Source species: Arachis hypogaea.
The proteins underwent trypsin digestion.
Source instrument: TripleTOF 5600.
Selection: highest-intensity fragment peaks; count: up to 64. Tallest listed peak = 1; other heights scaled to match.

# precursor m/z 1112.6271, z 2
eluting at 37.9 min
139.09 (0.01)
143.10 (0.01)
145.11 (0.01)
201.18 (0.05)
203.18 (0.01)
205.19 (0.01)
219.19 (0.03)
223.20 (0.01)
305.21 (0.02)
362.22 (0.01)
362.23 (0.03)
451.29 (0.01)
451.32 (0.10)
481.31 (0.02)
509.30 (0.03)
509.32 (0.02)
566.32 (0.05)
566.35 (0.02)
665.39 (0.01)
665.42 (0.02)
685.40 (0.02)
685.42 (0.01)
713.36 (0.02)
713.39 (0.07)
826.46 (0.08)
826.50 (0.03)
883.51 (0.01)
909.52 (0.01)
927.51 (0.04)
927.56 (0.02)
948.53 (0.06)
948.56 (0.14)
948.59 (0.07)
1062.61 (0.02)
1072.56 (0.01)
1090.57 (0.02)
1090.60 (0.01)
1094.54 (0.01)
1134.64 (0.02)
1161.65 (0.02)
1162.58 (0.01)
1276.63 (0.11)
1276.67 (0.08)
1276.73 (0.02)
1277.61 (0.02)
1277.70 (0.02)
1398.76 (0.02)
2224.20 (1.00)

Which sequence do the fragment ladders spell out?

The uncharged mass of the precursor at m/z 1112.6271 (2+) is 2223.240 Da.

y series, reading in from the C-terminus, initial value water plus a proton (19.018):
y1 451.32: +432.30 = K(+304.21)
y2 566.35: +115.03 = D
y3 665.42: +99.07 = V
y? 948.56: +283.14 = a gap that could be P + W
y? 1134.64: +186.08 = a gap that could be W, or A + D, or E + G
y? 1398.76: +264.12 = a gap that could be T + Y
From the last y ion to the intact peptide (MH+): 825.49 = a gap that this step does not resolve

b series (read from the N-terminus; start 1.007, a proton):
b1 362.23: +361.22 = G with the terminal +304.21
b2 509.30: +147.07 = F
b3 566.32: +57.02 = G
b4 713.39: +147.07 = F
b5 826.46: +113.07 = L/I
b6 927.51: +101.05 = T

Joining the ladders at b 927.51 and y 1134.64: 163.10 = Y

The steps fix [iTRAQ8plex]-GFGFLTY[gap 186.08][gap 283.14]VDK[iTRAQ8plex], where a mass stands for residues that they leave open. I and L are not distinguished.

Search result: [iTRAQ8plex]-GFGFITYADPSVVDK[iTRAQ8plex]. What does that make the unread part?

AD accounts for the 186.08 gap (calc. 186.064).
PSV accounts for the 283.14 gap (calc. 283.153).
The peptide's calculated mass is 2223.204 Da.

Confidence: confident
Fragment annotation: 451.32 is y1 +K[iTRAQ8plex]; 566.35 is y2 +D; 665.42 is y3 +V; 948.56 is y6 +PSV; 1134.64 is y8 +AD; 1398.76 is y10 +TY; 362.23 is b1 +[iTRAQ8plex]-G; 509.30 is b2 +F; 566.32 is b3 +G; 713.39 is b4 +F; 826.46 is b5 +I; 927.51 is b6 +T; 1090.60 is b7 +Y; 1161.65 is b8 +A; 1276.67 is b9 +D; 909.52 is b6-H2O; 1072.56 is b7-H2O; 481.31 is a2; 685.40 is a4; 305.21 is tag ion